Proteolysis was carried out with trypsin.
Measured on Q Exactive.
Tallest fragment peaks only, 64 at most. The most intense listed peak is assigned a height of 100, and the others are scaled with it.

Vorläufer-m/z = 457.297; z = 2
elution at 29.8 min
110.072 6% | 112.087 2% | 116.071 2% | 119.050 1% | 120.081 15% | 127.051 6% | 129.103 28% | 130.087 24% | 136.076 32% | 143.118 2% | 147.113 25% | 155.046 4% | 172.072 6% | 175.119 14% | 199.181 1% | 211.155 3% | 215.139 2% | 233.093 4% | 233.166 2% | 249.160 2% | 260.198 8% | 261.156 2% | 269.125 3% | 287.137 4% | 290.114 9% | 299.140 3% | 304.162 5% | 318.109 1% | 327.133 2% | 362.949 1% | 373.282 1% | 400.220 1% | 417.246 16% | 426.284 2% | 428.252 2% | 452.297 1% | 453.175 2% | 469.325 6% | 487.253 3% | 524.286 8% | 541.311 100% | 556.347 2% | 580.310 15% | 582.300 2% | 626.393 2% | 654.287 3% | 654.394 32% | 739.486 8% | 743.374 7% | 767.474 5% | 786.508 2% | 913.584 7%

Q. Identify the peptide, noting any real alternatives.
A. RVVADIIK
Conf.: 0.95
Next best: none close

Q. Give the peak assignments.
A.
541.311,b5
654.394,b6
129.103,y1-H2O
147.113,y1
130.087,y1-NH3
739.486,a7
524.286,b5-NH3
260.198,y2
913.584,precursor
767.474,b7
426.284,b4
112.087,immonium R-NH3
373.282,y3

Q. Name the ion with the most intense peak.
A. The peak at m/z 541.311 belongs to b5, i.e. the first 5 residues (RVVAD), charge 1+.